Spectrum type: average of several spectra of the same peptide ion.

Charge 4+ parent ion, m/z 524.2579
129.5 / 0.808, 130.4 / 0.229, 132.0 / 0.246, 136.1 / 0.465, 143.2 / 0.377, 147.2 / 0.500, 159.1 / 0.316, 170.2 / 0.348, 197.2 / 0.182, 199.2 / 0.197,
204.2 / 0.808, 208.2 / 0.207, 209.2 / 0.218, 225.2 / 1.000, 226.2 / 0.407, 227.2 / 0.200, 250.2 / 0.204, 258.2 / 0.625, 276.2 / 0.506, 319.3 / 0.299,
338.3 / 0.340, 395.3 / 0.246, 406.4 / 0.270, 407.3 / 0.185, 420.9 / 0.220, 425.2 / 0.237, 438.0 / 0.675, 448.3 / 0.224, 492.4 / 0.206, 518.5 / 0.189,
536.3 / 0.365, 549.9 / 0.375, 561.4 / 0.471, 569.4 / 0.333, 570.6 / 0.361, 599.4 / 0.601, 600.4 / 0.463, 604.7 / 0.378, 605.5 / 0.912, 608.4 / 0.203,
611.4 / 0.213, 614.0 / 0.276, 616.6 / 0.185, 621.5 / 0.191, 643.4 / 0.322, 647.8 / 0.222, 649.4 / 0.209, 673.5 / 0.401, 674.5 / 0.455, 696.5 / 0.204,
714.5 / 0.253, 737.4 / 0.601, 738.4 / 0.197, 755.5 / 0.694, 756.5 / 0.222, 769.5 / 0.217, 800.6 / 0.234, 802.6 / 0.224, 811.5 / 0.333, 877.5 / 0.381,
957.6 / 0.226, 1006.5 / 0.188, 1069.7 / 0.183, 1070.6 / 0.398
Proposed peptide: SAVHESSGLQDTAHILEDGK
Reliability: high
Chemical formula: C87H140N26O34
Theoretical neutral mass: 2093.0025 Da
Taxon: Zea mays
Labelled peaks:
- y1, 147.2
- b2, 159.1
- y2, 204.2
- b3, 258.2
- y3, 319.3
- b4, 395.3
- y7^2+, 406.4
- y4, 448.3
- y9^2+, 492.4
- y10^2+, 549.9
- y5, 561.4
- b6, 611.4
- y11^2+, 614.0
- y6, 674.5
- b8-18, 737.4
- b8-18 13C, 738.4
- b8, 755.5
- b8 13C, 756.5
- y7, 811.5

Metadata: In terms of species, the sample is from Zea mays. Peptides were fragmented with HCD. Fragments were measured at unit resolution, so match them within 0.5 m/z.